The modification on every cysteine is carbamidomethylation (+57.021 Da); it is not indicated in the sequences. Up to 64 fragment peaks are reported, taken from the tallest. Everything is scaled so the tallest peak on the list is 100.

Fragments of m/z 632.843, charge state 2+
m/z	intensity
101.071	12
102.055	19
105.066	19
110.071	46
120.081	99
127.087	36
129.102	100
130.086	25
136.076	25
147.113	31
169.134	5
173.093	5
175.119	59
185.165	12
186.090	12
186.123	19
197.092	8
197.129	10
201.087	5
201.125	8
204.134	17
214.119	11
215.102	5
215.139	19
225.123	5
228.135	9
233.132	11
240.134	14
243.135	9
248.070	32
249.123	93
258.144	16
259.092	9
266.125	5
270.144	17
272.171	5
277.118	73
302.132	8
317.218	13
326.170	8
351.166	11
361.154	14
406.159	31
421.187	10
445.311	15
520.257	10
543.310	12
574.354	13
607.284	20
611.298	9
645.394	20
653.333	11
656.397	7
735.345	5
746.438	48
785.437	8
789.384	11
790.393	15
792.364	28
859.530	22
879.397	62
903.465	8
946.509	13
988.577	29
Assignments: 147.113: y1 +K; 204.134: y2 +G; 317.218: y3 +L; 445.311: y4 +K; 574.354: y5 +E; 645.394: y6 +A; 746.438: y7 +T; 859.530: y8 +L; 988.577: y9 +E; 277.118: b2 +FE; 406.159: b3 +E; 129.102: y1-H2O; 130.086: y1-NH3; 186.123: y2-H2O; 249.123: a2; 302.132: int. TAE; 102.055: immonium E; 120.081: immonium F
Leading candidate: FEELTAEKLGK (99%)
Modifications: none; Chemical formula: C57H93N13O19; Intensity explained: 49%; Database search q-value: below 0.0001; Protein: T-complex protein 1 subunit epsilon (DPMN_078867, A0A9D3YRZ6)

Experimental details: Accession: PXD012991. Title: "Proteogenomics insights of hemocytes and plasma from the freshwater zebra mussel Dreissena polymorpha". The sample was taken from Dreissena polymorpha. Proteins run briefly into SDS-PAGE, excised as a single band, trypsin digested; peptides analysed by LC-MS/MS on a Q Exactive HF. The proteins had been digested by trypsin.